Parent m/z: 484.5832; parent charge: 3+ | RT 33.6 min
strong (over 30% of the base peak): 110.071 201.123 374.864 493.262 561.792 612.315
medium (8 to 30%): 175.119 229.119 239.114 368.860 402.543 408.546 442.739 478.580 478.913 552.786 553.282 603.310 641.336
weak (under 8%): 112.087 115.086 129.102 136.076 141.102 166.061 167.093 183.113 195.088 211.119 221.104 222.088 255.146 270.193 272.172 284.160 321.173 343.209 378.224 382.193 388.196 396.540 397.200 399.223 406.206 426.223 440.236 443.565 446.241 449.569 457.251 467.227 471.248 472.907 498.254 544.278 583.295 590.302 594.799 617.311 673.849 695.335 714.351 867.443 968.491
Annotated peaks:
m/z 175.119: y1
m/z 272.172: y2
m/z 343.209: y3
m/z 457.251: y4
m/z 641.336: y6
m/z 321.173: y6^2
m/z 399.223: y7^2
m/z 442.739: y8^2
m/z 493.262: y9^2
m/z 561.792: y10^2
m/z 374.864: y10^3
m/z 612.315: y11^2
m/z 408.546: y11^3
m/z 446.241: y12^3
m/z 229.119: b2
m/z 467.227: b4
m/z 406.206: b7^2
m/z 498.254: b9^2
m/z 255.146: y2-NH3
m/z 867.443: y8-NH3
m/z 968.491: y9-NH3
m/z 552.786: y10-H2O^2
m/z 553.282: y10-NH3^2
m/z 603.310: y11-H2O^2
m/z 397.200: b7-H2O^2
m/z 201.123: a2
m/z 478.580: p-H2O^3
m/z 478.913: p-NH3^3
m/z 211.119: internal TH-CO
m/z 221.104: internal TH-H2O
m/z 239.114: internal TH
m/z 110.071: imm. H
m/z 112.087: imm. R-NH3
Suggested sequence: DLTHTSRPSNAPR - near certain
Mods: none
Elemental formula: C59H98N22O21
Share of listed intensity explained: 81%
Measured neutral mass: 1450.728 Da

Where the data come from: Enzyme used for proteolysis: trypsin. These are HCD spectra acquired on Orbitrap Exploris 480.